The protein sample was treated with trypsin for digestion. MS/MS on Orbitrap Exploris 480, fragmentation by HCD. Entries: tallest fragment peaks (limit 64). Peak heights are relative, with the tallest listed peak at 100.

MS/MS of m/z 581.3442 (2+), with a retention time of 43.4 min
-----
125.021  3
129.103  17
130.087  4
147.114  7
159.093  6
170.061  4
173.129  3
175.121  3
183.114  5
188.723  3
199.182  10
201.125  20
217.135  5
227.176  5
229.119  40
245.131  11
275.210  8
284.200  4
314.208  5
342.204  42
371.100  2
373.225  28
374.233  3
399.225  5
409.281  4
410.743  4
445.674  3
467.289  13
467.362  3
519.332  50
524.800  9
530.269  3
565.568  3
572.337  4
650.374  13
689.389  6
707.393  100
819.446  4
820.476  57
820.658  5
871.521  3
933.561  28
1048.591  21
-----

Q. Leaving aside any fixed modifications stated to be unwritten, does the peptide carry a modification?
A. The answer is no.

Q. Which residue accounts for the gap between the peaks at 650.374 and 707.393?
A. The match is glycine (G): gap 57.019, residue mass 57.021.

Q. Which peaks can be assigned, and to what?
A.
y1-18 129.103
y1-17 130.087
y1 147.114
internal LL-28 199.182
a2 201.125
internal PF-28 217.135
internal LL 227.176
b2 229.119
internal PF 245.131
y2 275.210
internal LLG 284.200
a3 314.208
b3 342.204
internal PFK 373.225
internal DLLG 399.225
y7(2+) 410.743
y8(2+) 467.289
y4 519.332
y9(2+) 524.800
precursor-18(2+) 572.337
y5 650.374
y6 707.393
y7 820.476
y8 933.561
y9 1048.591

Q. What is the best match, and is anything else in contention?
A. {"LDLLGMPFKK": "99%"}